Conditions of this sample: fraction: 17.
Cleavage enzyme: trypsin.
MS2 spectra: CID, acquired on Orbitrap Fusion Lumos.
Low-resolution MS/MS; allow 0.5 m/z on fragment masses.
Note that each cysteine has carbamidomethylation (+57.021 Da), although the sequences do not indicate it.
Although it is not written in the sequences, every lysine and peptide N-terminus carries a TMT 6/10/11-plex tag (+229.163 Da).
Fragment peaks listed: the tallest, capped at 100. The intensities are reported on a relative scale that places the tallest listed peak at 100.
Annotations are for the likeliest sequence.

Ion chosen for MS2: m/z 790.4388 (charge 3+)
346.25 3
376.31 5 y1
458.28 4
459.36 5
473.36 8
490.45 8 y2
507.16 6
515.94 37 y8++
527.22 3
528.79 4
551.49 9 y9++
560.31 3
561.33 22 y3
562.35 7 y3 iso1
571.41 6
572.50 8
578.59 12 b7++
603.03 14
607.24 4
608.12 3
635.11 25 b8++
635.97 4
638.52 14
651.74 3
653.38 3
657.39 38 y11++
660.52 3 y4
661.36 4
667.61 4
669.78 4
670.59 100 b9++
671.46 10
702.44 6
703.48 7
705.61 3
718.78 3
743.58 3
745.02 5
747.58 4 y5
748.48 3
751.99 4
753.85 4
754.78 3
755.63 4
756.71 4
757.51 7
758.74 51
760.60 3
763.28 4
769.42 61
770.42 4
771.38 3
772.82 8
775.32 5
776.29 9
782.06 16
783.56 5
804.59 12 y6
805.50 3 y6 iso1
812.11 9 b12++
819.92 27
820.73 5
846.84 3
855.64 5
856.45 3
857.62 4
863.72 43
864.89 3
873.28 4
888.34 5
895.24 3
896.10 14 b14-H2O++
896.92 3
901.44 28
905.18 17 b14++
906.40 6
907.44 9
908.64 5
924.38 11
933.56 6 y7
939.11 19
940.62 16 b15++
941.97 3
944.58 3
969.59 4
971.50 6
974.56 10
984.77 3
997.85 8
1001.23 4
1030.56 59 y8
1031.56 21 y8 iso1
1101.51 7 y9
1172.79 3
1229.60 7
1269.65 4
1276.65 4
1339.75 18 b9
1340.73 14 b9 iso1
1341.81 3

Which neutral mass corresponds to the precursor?
From (m/z − 1.00728) × 3 we get 2368.295 Da.

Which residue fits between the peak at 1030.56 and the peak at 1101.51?
The step is 70.95; alanine (A) has residue mass 71.04 and matches it.

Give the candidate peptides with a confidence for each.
{"RFM[Oxidation]QTFVLAPEGSVANK": "99%"}

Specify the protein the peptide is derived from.
Ras GTPase-activating protein-binding protein 1 (G3BP1, Q13283), residues 107 to 123.

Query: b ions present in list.
b7, b8, b9, b12, b14 and b15.

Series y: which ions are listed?
y1, y2, y3, y4, y5, y6, y7, y8, y9 and y11.